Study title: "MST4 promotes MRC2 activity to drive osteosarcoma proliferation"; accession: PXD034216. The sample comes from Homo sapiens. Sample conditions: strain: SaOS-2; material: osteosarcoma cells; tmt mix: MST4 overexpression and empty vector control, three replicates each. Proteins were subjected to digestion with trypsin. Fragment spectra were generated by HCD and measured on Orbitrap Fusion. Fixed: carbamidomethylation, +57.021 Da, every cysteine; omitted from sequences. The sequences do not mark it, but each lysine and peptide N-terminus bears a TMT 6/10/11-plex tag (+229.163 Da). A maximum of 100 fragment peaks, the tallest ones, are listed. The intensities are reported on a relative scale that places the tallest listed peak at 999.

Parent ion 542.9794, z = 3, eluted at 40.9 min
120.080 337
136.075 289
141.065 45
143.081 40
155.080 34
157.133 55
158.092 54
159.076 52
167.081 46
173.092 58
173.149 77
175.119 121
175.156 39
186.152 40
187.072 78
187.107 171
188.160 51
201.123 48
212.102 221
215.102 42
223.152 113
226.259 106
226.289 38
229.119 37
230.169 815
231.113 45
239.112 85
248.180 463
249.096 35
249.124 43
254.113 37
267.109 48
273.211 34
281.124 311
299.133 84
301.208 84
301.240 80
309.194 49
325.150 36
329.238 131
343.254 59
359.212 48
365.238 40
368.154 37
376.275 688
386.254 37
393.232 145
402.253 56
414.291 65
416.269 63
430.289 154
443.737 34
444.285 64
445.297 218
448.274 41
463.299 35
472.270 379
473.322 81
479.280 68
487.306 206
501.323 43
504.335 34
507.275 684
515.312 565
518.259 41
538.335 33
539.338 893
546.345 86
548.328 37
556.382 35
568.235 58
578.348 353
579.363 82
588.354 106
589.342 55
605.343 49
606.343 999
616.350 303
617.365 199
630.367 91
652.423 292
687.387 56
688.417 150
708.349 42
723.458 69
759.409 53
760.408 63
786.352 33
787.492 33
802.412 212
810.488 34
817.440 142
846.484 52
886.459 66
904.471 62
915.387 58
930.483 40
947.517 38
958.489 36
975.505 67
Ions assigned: 376.275 -> y1+ | 539.338 -> y2+ | 652.423 -> y3+ | 723.458 -> y4+ | 810.488 -> y5+ | 393.232 -> b1+ | 507.275 -> b2+ | 606.343 -> b3+ | 817.440 -> b5+ | 904.471 -> b6+ | 975.505 -> b7+ | 886.459 -> b6-H2O+ | 958.489 -> b7-NH3+ | 365.238 -> a1+ | 479.280 -> a2+ | 578.348 -> a3+ | 947.517 -> a7+ | 281.124 -> int(PNS-H2O) | 299.133 -> int(PNS) | 136.075 -> immonium Y | 230.169 -> intact tag
Matches:
  YNVPNSAIYK (99%)
Modifications: only the fixed ones; Chemical formula: C70[13C]8H121N15[15N]2O20; Calculated monoisotopic mass: 1625.9183 Da; Intensity explained: 46%; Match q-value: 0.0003; Protein match: Protein polybromo-1 (PBRM1, Q86U86); Species: Homo sapiens; Residues the ladder does not order: P4-N5